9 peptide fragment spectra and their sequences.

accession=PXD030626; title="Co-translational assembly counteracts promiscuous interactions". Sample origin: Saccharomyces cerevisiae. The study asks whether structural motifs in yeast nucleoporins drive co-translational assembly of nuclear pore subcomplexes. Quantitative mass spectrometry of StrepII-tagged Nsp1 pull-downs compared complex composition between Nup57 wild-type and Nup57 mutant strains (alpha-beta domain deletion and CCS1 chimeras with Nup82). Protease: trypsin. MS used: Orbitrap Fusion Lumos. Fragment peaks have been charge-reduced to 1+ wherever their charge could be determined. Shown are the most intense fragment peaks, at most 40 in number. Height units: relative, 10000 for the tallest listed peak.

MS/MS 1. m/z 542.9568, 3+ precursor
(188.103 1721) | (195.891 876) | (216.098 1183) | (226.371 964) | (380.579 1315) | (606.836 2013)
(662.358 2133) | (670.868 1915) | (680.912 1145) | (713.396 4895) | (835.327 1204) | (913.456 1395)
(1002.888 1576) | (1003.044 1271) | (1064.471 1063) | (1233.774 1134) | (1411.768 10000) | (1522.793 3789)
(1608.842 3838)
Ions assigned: y6 713.396, y11^2 606.836, y12^2 +Q 670.868, y13 +A 1411.768, b2 +NT 216.098, y12-NH3^2 662.358, a2 188.103
Proposed peptides:
1. NTAQSGNLKPERPSK	90%
Monoisotopic mass: 1625.8485 Da
Precursor error: +0.0 ppm
Share of listed intensity explained: 55%
Bond coverage: 4 of 14

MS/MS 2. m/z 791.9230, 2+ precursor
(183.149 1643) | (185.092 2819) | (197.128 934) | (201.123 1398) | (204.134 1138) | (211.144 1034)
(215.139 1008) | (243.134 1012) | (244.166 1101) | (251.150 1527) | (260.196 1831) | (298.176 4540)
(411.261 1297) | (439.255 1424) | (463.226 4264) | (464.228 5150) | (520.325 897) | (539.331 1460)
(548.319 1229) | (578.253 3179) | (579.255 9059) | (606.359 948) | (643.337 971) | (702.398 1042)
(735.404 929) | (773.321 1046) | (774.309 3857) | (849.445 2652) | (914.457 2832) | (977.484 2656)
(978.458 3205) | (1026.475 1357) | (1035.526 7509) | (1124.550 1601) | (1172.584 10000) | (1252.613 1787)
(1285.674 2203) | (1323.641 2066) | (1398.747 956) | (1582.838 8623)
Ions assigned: y2 +LK 260.196, y5 +FQA 606.359, y6 +E 735.404, y7 +N 849.445, y8 +W 1035.526, y9 +H 1172.584, y10 +L 1285.674, y10^2 643.337, y11 +I 1398.747, b2 +SP 185.092, b3 +I 298.176, b4 +L 411.261, b5 +H 548.319, b8 +WNE 977.484, b9 +F 1124.550, b10 +Q 1252.613, b11 +A 1323.641, a5 520.325, precursor 1582.838, int(PI-CO) 183.149, int(PI) 211.144, int(LH) 251.150
Proposed peptides:
1. SPILHWNEFQALK	99%
Monoisotopic mass: 1581.8304 Da
Precursor error: +0.7 ppm
Share of listed intensity explained: 57%
Bond coverage: 10 of 12

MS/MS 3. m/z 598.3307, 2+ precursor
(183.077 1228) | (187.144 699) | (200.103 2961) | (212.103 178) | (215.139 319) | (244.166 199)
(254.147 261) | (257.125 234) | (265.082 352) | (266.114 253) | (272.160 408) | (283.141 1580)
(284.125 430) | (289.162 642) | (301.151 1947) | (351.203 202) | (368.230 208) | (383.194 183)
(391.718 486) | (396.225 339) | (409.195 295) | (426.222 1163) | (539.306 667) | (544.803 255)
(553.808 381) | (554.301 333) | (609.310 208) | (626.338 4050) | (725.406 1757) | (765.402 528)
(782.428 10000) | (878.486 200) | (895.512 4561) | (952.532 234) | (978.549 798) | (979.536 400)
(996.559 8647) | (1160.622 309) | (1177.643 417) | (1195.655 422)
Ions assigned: y2 +NR 289.162, y3 +H 426.222, y4 +I 539.306, y5 +S 626.338, y6 +V 725.406, y7 +G 782.428, y7^2 391.718, y8 +L 895.512, y9 +T 996.559, b2 +AQ 200.103, b3 +T 301.151, y3-NH3 409.195, y5-NH3 609.310, y7-NH3 765.402, y8-NH3 878.486, y9-H2O 978.549, y9-NH3 979.536, y10-H2O^2 553.808, y10-NH3^2 554.301, b2-NH3 183.077, b3-H2O 283.141, b3-NH3 284.125, b4-H2O 396.225, precursor 1195.655, int(TL-CO) 187.144, int(TL) 215.139, int(TLG) 272.160
Proposed peptides:
1. AQTLGVSIHNR	99%
Monoisotopic mass: 1194.6469 Da
Precursor error: -0.1 ppm
Share of listed intensity explained: 93%
Bond coverage: 8 of 10

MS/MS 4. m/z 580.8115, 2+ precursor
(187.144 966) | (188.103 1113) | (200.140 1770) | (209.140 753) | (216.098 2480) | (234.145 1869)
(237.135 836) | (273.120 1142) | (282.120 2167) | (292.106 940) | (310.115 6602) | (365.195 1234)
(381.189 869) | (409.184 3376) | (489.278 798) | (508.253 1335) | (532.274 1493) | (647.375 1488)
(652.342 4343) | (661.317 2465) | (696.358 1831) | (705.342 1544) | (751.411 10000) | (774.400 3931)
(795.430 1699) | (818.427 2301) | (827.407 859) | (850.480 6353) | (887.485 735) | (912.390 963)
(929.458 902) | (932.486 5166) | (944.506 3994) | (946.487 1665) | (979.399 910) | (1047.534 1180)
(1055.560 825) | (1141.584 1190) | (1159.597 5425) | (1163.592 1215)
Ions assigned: y6 705.342, y7 +I 818.427, y8 +Q 946.487, y9 +T 1047.534, y8-NH3 929.458, a2 187.144
Proposed peptides:
1. ITQIDENSIK	90%
Monoisotopic mass: 1159.6085 Da
Precursor error: -0.0 ppm
Share of listed intensity explained: 9%
Bond coverage: 4 of 9

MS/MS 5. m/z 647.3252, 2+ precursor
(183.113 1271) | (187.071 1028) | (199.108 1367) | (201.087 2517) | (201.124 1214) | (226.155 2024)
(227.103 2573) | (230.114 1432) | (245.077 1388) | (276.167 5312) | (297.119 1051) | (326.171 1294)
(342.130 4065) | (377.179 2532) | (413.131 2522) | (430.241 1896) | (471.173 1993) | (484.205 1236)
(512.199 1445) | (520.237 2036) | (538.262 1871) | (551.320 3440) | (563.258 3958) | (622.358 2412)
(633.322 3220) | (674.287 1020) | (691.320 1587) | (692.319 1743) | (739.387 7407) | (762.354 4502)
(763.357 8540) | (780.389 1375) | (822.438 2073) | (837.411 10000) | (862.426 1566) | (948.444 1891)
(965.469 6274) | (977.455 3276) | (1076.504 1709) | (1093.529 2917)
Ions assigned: y2 +TR 276.167, y4 +ED 520.237, y5 +I 633.322, y6 +F 780.389, y7 +G 837.411, y8 +Q 965.469, y9 +Q 1093.529, b2 +VT 201.124, y6-NH3 763.357, y8-NH3 948.444, y9-NH3 1076.504, y9-H2O^2 538.262, b2-H2O 183.113, int(TQ) 230.114, int(ED) 245.077
Proposed peptides:
1. VTQQGFIEDTR	99%
Monoisotopic mass: 1292.6361 Da
Precursor error: -0.2 ppm
Share of listed intensity explained: 45%
Bond coverage: 7 of 10

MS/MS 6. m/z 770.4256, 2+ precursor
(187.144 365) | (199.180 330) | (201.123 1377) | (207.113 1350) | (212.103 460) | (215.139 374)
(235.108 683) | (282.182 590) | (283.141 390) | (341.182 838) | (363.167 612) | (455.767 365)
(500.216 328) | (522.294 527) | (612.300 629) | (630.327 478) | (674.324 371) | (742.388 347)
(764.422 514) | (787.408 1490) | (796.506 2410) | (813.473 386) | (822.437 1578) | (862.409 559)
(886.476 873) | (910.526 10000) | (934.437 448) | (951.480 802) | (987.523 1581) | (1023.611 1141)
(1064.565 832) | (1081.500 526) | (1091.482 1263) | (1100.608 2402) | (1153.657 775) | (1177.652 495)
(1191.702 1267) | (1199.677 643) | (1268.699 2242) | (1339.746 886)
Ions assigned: y7 813.473, y8 +P 910.526, y8^2 455.767, y9 +I 1023.611, y11 +PA 1191.702, b2 +FS 235.108, b6 630.327, b5-NH3 500.216, a2 207.113, int(PAI) 282.182, int(NPA) 283.141, int(PPVID) 522.294
Proposed peptides:
1. FSNPAIPPVIDLEK	90%
Monoisotopic mass: 1538.8344 Da
Precursor error: +1.4 ppm
Share of listed intensity explained: 40%
Bond coverage: 5 of 13

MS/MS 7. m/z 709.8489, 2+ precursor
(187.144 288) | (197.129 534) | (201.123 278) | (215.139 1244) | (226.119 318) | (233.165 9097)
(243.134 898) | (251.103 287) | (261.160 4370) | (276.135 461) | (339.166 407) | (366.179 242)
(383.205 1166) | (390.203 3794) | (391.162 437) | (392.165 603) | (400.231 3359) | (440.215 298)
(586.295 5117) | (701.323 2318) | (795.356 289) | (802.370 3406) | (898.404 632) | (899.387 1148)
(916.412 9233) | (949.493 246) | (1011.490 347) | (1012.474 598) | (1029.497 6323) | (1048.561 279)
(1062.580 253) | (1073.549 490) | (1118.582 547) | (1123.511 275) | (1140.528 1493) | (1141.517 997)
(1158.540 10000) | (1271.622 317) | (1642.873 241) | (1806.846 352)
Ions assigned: y3 +PQR 400.231, y5 +GE 586.295, y6 +D 701.323, y7 +T 802.370, y8 +N 916.412, y9 +I 1029.497, y10 +E 1158.540, y11 +I 1271.622, b2 +FI 261.160, b3 +E 390.203, y3-NH3 383.205, y8-H2O 898.404, y8-NH3 899.387, y9-H2O 1011.490, y9-NH3 1012.474, y10-H2O 1140.528, y10-NH3 1141.517, a2 233.165, int(IE-CO) 215.139, int(PQ) 226.119, int(IE) 243.134
Proposed peptides:
1. FIEINTDGEPQR	99%
Monoisotopic mass: 1417.6838 Da
Precursor error: -0.4 ppm
Share of listed intensity explained: 91%
Bond coverage: 8 of 11

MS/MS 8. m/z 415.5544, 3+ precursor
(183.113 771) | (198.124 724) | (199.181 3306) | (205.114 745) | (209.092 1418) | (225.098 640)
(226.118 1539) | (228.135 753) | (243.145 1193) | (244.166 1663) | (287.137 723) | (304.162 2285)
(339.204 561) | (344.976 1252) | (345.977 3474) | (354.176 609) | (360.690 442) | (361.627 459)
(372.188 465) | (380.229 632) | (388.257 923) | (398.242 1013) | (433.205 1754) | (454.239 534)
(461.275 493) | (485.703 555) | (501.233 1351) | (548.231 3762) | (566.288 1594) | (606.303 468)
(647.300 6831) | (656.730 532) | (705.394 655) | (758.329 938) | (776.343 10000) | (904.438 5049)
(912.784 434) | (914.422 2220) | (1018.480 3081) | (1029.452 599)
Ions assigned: y2 +ER 304.162, y3 +E 433.205, y4 +D 548.231, y5 +V 647.300, y6 +E 776.343, y7 +K 904.438, y8 +N 1018.480, y9^2 +I 566.288, y2-NH3 287.137, y6-H2O 758.329, y8-NH3^2 501.233, a2 199.181, int(IN) 228.135, int(NK) 243.145, int(NKE-H2O) 354.176, int(NKE) 372.188
Proposed peptides:
1. IINKEVDEER	99%
Monoisotopic mass: 1243.6408 Da
Precursor error: +0.4 ppm
Share of listed intensity explained: 66%
Bond coverage: 8 of 9

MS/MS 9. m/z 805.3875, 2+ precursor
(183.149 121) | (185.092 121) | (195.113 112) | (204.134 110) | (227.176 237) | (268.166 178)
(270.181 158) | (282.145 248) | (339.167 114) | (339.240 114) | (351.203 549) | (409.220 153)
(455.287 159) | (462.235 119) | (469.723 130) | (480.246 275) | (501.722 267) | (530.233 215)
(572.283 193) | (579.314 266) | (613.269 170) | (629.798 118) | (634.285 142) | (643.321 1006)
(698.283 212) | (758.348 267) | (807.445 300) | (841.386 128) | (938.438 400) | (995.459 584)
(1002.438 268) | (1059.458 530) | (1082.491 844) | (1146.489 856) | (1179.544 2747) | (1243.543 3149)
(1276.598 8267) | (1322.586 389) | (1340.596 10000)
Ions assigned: y3 +SFR 409.220, y4 +Y 572.283, y5 +A 643.321, y6 +D 758.348, y8 +PM[Oxidation] 1002.438, y8^2 501.722, y9 +G 1059.458, y9^2 530.233, y10 +S 1146.489, y11 +P 1243.543, y12 +P 1340.596, b3 +IGV 270.181, y7-CH4SO 841.386, y8-CH4SO 938.438, y8-CH4SO^2 469.723, y9-CH4SO 995.459, y10-CH4SO 1082.491, y11-CH4SO 1179.544, y11-H2O^2 613.269, y12-CH4SO 1276.598, y12-H2O 1322.586, int(PS) 185.092, int(PP) 195.113, int(PPS) 282.145, int(PPSG) 339.167, int(GVPP) 351.203
Proposed peptides:
1. IGVPPSGPM[Oxidation]DAYSFR	99%
Monoisotopic mass: 1608.7606 Da
Precursor error: -0.1 ppm
Share of listed intensity explained: 93%
Bond coverage: 9 of 14